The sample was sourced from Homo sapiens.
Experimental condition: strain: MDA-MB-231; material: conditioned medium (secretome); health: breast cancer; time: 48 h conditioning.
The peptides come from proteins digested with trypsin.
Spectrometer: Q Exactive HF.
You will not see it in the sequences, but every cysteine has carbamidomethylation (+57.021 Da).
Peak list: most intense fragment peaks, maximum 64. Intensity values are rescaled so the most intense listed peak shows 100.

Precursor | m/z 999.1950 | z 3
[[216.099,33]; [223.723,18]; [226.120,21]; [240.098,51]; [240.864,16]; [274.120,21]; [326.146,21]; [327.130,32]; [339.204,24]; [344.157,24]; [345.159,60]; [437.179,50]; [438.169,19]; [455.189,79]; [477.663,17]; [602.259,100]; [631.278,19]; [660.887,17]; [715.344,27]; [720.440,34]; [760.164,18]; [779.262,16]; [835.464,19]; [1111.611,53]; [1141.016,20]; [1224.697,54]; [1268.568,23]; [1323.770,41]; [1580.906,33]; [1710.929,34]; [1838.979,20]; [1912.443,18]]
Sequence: [Gln->pyro-Glu]-QQSQFLCLAVQEGSLVLLYDFGAGLKK
Confidence in the match: high
Calculated monoisotopic mass: 2994.5525 Da
Matched intensity: 71%
Cleavages seen: 11 of 26
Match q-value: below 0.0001
From protein: Laminin subunit alpha-5 (LAMA5, O15230)
Species: Homo sapiens
Neutral mass: 2994.563 Da
Order taken from the database: Q1-Q2, C7-E12, G13-L15, L18-Y19, F21-K27
Peak assignments:
- y7, 720.440
- y8, 835.464
- y10, 1111.611
- y11, 1224.697
- y12, 1323.770
- y15, 1580.906
- b2, 240.098
- b3, 327.130
- b4, 455.189
- b5, 602.259
- b6, 715.344
- b4-H2O, 437.179
- internal QS, 216.099
- internal LC, 274.120
- internal QSQ-H2O, 326.146
- internal QSQ, 344.157
- internal CLA, 345.159